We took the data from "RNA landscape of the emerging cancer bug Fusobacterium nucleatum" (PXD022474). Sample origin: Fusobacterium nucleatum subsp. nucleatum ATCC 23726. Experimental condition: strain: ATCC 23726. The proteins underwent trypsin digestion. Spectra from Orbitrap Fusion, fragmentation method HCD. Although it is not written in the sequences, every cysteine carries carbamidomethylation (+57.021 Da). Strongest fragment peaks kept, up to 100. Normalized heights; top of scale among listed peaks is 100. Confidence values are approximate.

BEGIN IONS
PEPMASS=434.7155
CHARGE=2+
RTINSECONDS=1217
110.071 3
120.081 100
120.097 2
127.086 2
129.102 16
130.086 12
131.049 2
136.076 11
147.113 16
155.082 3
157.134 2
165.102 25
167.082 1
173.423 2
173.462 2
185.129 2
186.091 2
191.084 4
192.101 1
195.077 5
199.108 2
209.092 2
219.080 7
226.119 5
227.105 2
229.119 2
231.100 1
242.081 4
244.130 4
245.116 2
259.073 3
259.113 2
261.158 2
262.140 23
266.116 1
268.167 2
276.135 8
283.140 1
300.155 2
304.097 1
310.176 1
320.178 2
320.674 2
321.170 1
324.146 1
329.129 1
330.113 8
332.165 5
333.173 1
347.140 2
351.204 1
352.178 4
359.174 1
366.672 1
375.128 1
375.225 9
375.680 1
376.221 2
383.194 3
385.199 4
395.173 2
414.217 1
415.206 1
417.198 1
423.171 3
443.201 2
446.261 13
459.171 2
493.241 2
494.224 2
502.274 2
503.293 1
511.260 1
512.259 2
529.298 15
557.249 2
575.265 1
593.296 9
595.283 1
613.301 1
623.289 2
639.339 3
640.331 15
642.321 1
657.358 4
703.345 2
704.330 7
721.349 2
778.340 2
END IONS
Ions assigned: 147.11 is y(1) +K | 262.14 is y(2) +D | 375.23 is y(3) +L | 446.26 is y(4) +A | 593.30 is y(5) +M(ox) | 721.35 is y(6) +Q | 276.14 is b(2) +FQ | 423.17 is b(3) +M(ox) | 129.10 is y(1)-H2O | 130.09 is y(1)-NH3 | 244.13 is y(2)-H2O | 245.12 is y(2)-NH3 | 529.30 is y(5)-CH4SO | 657.36 is y(6)-CH4SO | 703.35 is y(6)-H2O | 704.33 is y(6)-NH3 | 352.18 is y(6)-H2O++ | 359.17 is b(3)-CH4SO | 395.17 is a(3) | 157.13 is internal AL-CO | 185.13 is internal AL | 191.08 is internal M(ox)A-CO | 219.08 is internal M(ox)A | 229.12 is internal LD | 300.16 is internal ALD | 332.17 is internal M(ox)AL | 347.14 is internal QM(ox)A | 120.08 is immonium F
Candidate peptides: {"FQM(ox)ALDK": "99%"}
Modifications: oxidation on M3 | Monoisotopic mass: 867.4160 Da | Precursor mass error: +0.5 ppm | Share of listed intensity explained: 62% | Organism: Fusobacterium nucleatum | Observed mass: 867.416 Da